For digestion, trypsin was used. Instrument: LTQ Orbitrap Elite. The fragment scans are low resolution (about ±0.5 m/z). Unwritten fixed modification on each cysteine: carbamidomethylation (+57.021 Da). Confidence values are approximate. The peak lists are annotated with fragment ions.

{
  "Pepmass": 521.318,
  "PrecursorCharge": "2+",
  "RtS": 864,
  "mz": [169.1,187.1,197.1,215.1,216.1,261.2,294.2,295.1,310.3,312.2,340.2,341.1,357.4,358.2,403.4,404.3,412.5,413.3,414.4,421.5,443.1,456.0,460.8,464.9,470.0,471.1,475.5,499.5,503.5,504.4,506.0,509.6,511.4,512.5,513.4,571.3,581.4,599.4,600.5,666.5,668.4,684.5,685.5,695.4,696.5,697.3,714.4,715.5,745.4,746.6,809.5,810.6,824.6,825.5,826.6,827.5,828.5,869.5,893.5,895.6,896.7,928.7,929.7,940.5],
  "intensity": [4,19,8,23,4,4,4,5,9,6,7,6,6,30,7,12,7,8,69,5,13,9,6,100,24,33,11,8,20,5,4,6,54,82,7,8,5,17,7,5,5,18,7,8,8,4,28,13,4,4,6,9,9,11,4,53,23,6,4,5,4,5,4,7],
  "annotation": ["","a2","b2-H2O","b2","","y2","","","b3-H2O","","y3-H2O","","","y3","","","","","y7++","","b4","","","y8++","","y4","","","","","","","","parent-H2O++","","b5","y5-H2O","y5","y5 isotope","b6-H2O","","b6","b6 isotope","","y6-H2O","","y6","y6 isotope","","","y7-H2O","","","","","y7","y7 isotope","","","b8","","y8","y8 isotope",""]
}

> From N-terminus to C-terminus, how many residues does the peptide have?
The peptide is 9 residues long.

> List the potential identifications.
ITLDKLPNK (prob. 0.99)